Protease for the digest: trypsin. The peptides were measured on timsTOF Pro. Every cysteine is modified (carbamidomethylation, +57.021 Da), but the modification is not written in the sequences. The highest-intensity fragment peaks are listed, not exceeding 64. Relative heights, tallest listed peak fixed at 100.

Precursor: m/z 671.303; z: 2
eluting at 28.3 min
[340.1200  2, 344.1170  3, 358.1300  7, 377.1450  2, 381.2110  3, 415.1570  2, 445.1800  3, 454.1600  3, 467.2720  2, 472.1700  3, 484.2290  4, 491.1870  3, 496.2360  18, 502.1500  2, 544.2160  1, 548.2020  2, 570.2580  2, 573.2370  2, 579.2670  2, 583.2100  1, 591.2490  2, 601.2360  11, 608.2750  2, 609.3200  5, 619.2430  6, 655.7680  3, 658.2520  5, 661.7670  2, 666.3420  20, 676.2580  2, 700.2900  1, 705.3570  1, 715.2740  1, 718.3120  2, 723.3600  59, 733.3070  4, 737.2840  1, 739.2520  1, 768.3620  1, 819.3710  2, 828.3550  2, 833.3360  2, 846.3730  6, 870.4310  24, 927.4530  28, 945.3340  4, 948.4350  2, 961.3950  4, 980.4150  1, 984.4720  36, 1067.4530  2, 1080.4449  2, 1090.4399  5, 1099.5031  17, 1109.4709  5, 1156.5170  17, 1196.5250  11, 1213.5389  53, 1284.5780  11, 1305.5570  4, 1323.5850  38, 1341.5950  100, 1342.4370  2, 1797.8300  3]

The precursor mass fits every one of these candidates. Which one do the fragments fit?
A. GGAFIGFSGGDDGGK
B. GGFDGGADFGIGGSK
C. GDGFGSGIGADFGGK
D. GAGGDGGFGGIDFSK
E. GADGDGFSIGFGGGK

GAGGDGGFGGIDFSK, choice D. How many b and y ions match? 2 for A, 3 for B, 3 for C, 19 for D and 2 for E.

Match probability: 99%
Annotation: 381.21: y(3)+ +FSK, 496.24: y(4)+ +D, 609.32: y(5)+ +I, 666.34: y(6)+ +G, 723.36: y(7)+ +G, 870.43: y(8)+ +F, 927.45: y(9)+ +G, 984.47: y(10)+ +G, 1099.50: y(11)+ +D, 1156.52: y(12)+ +G, 1213.54: y(13)+ +G, 1284.58: y(14)+ +A, 358.13: b(5)+, 415.16: b(6)+ +G, 472.17: b(7)+ +G, 619.24: b(8)+ +F, 676.26: b(9)+ +G, 846.37: b(11)+ +GI, 961.40: b(12)+ +D, 705.36: y(7)-H2O+, 484.23: y(10)-NH3++, 1196.53: y(13)-NH3+, 340.12: b(5)-H2O+, 454.16: b(7)-H2O+, 601.24: b(8)-H2O+, 658.25: b(9)-H2O+, 715.27: b(10)-H2O+, 828.36: b(11)-H2O+, 1090.44: b(13)-H2O+, 591.25: a(8)+, 1341.60: precursor+, 377.15: DGGF internal